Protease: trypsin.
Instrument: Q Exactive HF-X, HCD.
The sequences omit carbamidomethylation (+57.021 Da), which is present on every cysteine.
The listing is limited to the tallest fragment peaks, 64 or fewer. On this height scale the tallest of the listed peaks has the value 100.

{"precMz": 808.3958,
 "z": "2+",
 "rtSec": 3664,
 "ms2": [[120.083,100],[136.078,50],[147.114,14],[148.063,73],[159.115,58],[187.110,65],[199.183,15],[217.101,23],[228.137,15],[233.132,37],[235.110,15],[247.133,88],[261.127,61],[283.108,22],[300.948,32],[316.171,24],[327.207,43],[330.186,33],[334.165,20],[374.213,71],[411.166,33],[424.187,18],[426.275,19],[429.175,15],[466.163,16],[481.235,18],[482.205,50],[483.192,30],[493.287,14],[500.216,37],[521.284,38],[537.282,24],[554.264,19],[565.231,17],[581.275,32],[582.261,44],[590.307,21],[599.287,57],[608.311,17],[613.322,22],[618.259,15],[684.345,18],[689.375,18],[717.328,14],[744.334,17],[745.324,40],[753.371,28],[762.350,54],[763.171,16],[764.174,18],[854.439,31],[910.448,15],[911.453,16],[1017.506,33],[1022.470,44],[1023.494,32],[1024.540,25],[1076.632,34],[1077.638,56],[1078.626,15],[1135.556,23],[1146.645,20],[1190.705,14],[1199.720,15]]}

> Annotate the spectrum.
148.063 = y1 +E | 247.133 = y2 +V | 334.165 = y3 +S | 481.235 = y4 +F | 854.439 = y7 +PYL | 1017.506 = y8 +Y | 429.175 = b4 | 500.216 = b5 +A | 599.287 = b6 +V | 762.350 = b7 +Y | 1022.470 = b9 +PY | 1135.556 = b10 +L | 283.108 = b3-H2O | 411.166 = b4-H2O | 482.205 = b5-H2O | 483.192 = b5-NH3 | 581.275 = b6-H2O | 582.261 = b6-NH3 | 744.334 = b7-H2O | 745.324 = b7-NH3 | 159.115 = int(SV-CO) | 187.110 = int(SV) | 217.101 = int(FS-H2O) | 233.132 = int(YP-CO) | 235.110 = int(FS) | 261.127 = int(YP) | 374.213 = int(PYL) | 521.284 = int(PYLF) | 608.311 = int(PYLFS) | 120.083 = Imm-F | 136.078 = Imm-Y

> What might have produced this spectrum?
EGNQAVYPYLFSVE
Confidence: 0.99

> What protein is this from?
Putative enzyme structurally related to dihydroxyacetone/glyceraldehyde kinase (yloV, A0A2X0SGJ7, Brochothrix thermosphacta), residues 538 to 551; it is shared, with other genes numbering 1.

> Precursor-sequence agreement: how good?
Compared with the calculated m/z (808.3856), the error amounts to +12.7 ppm.

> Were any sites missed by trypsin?
No missed cleavages.